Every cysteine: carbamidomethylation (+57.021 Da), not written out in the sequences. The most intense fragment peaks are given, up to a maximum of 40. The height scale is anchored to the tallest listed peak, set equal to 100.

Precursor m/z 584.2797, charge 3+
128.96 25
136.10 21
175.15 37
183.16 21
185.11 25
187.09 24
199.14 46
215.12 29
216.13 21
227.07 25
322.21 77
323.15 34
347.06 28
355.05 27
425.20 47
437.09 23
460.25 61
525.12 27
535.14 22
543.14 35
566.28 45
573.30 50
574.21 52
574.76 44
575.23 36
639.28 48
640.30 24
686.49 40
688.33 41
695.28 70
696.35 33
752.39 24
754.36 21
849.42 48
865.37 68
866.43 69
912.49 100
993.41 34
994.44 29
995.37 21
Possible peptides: {"SQASAELAGAGLEEDFR": "99%"}
Formula: C73H115N21O29
Calculated monoisotopic mass: 1749.8170 Da
Precursor mass error: +0.2 ppm
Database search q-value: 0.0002
From protein: Phage shock protein A, PspA (Tery_4082, Q10XD3)
Stretches of unproven order: S1-E6, L7-A8, G9-A10, G11-L12
Peak annotations: {"y1 +R": 175.15, "y2 +F": 322.21, "y3 +D": 437.09, "y4 +E": 566.28, "y5 +E": 695.28, "y7 +GL": 865.37, "y9 +GA": 993.41, "b6": 574.21, "y5 isotope": 696.35}

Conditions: Taxonomy: Trichodesmium erythraeum IMS101. The sample: strain: IMS101. Protease: trypsin. Acquisition instrument: Orbitrap Fusion. Fragments were measured at unit resolution, so match them within 0.5 m/z.